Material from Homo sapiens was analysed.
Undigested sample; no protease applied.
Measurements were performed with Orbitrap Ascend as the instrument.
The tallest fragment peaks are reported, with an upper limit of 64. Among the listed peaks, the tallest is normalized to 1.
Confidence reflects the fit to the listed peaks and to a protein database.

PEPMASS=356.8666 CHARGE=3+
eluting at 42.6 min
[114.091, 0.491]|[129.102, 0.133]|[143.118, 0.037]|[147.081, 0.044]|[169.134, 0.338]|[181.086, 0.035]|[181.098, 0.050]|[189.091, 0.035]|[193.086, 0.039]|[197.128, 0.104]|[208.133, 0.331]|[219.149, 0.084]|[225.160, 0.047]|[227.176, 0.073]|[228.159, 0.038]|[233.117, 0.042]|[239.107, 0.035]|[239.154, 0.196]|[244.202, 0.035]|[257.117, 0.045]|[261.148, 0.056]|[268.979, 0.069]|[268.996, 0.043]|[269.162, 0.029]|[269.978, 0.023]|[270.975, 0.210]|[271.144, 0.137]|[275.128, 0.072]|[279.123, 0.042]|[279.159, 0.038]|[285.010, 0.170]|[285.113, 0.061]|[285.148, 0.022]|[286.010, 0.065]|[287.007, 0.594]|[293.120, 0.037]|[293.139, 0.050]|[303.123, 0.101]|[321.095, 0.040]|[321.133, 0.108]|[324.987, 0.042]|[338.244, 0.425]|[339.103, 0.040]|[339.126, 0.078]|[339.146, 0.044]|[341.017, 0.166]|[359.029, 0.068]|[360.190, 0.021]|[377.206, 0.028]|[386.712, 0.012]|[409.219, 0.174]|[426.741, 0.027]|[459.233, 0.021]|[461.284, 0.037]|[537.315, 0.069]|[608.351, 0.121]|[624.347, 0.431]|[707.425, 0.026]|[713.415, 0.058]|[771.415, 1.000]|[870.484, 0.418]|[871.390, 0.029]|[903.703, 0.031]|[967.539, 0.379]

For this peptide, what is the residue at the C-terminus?
Tyrosine, symbol Y.

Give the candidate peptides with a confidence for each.
TPVFSKARY 99%

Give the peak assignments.
| m/z | ion |
|---|---|
| 409.219 | y3+ |
| 537.315 | y4+ |
| 269.162 | y4++ |
| 624.347 | y5+ |
| 771.415 | y6+ |
| 870.484 | y7+ |
| 967.539 | y8+ |
| 377.206 | y6-H2O++ |
| 426.741 | y7-H2O++ |
| 181.098 | b2-H2O+ |

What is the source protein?
Large ribosomal subunit protein uL5 (RPL11, P62913), residues 47 to 55.

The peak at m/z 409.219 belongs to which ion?
Ion y3+ is the peak at m/z 409.219: the last 3 residues (ARY), charge 1+.